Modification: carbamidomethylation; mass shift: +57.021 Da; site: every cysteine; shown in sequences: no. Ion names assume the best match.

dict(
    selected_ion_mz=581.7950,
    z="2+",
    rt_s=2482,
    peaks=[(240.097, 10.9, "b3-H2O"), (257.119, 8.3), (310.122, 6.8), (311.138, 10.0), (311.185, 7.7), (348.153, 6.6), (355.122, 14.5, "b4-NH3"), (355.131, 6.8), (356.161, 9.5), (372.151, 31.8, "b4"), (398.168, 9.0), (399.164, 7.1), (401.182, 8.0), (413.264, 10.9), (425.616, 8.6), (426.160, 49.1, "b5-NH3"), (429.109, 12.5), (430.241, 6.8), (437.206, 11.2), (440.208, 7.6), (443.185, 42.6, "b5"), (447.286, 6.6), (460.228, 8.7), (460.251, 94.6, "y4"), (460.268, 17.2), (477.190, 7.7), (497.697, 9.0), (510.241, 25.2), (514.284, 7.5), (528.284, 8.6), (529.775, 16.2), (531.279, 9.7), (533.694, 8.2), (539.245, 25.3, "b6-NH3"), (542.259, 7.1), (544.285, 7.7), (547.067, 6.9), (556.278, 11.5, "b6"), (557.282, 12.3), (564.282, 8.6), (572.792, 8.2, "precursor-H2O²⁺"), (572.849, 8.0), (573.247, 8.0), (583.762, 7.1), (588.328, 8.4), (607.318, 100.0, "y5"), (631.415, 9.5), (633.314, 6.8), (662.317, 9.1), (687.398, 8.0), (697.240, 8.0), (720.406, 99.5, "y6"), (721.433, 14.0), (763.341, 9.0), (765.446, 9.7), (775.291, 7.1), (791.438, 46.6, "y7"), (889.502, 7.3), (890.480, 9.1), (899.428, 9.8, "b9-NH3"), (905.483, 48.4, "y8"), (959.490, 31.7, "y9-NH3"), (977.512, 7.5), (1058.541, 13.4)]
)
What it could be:
* DAANALFGRLD - confident
Modifications: none; Error: -2.1 ppm; Cleavages seen: 5 of 10; From protein: Small coiled-coil domain protein (CCNA_03403, A0A0H3CC79); Position in protein: 58-68

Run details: Organism(s): Caulobacter vibrioides NA1000. Sample conditions: strain: NA1000; medium: PYE. Digestion was done with trypsin. Data were collected on timsTOF Pro.